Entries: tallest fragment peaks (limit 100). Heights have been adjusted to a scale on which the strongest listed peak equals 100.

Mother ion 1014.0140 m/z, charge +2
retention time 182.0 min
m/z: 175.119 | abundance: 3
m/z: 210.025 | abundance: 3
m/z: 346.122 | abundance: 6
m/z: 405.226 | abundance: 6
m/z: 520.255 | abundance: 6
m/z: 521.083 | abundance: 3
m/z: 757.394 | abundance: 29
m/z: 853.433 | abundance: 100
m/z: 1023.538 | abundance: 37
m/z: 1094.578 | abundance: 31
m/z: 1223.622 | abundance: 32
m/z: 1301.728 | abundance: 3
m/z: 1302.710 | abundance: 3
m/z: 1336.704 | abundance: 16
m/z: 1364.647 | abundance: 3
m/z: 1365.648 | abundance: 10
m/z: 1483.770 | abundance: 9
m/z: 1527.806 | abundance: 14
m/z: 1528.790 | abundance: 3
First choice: IVSDEFLEAGIPHVDMVR
Match probability: 80%
Other candidates: VVSEEFLEAGIPHVDMVR (confidence 10%)
The fragments do not clearly separate these candidates.
Explained peaks for the first candidate: y1 175.119 | y3 405.226 | y4 520.255 | y7 853.433 | y9 1023.538 | y10 1094.578 | y11 1223.622 | y12 1336.704 | y13 1483.770

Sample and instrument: The sample was taken from Pseudomonas putida KT2440. Recorded for this sample: strain: PaW85 (KT2440 isogenic); material: whole cells; genotype: wild type; medium: M9 glucose + casamino acids; time: mid-log phase. Protease for the digest: trypsin. Instrument for these spectra: LTQ Orbitrap XL.